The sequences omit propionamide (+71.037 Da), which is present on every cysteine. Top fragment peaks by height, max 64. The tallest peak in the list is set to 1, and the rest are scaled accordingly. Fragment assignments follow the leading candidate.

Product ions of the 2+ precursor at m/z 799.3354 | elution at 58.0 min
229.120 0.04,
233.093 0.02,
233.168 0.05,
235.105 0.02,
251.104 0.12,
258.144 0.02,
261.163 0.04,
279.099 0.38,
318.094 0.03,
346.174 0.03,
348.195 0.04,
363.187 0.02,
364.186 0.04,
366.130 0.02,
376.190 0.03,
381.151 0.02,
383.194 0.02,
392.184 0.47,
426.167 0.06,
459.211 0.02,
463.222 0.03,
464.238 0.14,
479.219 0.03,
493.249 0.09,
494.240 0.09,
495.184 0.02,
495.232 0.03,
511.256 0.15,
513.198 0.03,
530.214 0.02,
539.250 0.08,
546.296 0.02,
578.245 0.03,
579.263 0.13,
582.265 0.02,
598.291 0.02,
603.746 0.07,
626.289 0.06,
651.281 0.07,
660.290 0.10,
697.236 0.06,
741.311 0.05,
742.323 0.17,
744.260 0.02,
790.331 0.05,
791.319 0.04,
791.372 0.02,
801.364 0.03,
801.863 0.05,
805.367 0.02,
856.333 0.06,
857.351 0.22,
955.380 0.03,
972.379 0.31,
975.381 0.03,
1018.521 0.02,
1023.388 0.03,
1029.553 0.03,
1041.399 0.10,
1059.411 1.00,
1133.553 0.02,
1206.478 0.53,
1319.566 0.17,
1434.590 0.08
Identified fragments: 363.187 [y3], 464.238 [y4], 579.263 [y5], 742.323 [y6], 857.351 [y7], 972.379 [y8], 1059.411 [y9], 530.214 [y9^2], 1206.478 [y10], 603.746 [y10^2], 1319.566 [y11], 660.290 [y11^2], 1434.590 [y12], 279.099 [b2], 392.184 [b3], 539.250 [b4], 626.289 [b5], 741.311 [b6], 856.333 [b7], 258.144 [y2-H2O], 1041.399 [y9-H2O], 651.281 [y11-H2O^2], 251.104 [a2], 364.186 [a3], 511.256 [a4], 598.291 [a5], 790.331 [p-H2O^2], 229.120 [int. DL], 318.094 [int. SDD], 348.195 [int. LFS], 376.190 [int. DLF], 463.222 [int. DLFS]
Proposed sequence: YDLFSDDYDTSEK
Chance of being right: 0.99
PTMs: none; Theoretical neutral mass: 1596.6468 Da; Error: +5.9 ppm; Bonds covered: 10 of 12; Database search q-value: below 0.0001; From protein: Synaptojanin-1 (SYNJ1, O43426); Protein positions: 786-798; Protein's organism: Homo sapiens; Neutral mass: 1596.656 Da; Order taken from the database: S11-K13

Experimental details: The sample is from Homo sapiens. Enzyme: trypsin. The mass spectrometer used for acquisition was timsTOF Pro.